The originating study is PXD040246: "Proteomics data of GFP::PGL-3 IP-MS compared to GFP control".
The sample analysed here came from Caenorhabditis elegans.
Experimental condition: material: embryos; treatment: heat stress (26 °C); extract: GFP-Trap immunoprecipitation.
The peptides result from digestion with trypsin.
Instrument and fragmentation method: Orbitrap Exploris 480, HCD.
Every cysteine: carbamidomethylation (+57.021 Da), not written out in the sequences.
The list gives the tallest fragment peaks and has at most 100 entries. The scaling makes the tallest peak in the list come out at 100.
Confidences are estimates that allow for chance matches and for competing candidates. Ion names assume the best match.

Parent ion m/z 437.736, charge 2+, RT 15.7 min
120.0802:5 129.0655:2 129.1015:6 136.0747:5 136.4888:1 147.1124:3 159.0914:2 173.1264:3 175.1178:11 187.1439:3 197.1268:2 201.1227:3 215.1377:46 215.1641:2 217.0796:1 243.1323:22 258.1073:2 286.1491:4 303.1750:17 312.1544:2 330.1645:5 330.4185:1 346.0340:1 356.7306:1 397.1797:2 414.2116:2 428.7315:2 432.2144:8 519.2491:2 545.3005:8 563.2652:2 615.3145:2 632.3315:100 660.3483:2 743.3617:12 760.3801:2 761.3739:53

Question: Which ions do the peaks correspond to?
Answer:
175.1178 → y1
303.1750 → y2
432.2144 → y3
545.3005 → y4
632.3315 → y5
761.3739 → y6
243.1323 → b2
330.1645 → b3
286.1491 → y2-NH3
743.3617 → y6-H2O
312.1544 → b3-H2O
215.1377 → a2
428.7315 → precursor-H2O(2+)
173.1264 → internal SL-CO
201.1227 → internal SL
217.0796 → internal ES
258.1073 → internal EQ

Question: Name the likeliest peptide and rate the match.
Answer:
#1 IESLEQR	98%

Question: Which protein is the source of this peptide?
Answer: Vitellogenin-4 (vit-4, P18947), residues 91 to 97 (shared; other genes: 2).

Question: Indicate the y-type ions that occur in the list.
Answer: y1, y2, y3, y4, y5 and y6.

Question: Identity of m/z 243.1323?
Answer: Peak m/z 243.1323 -> b2: the first 2 residues (IE), charge 1+.

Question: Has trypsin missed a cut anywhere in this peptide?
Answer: Count: 0.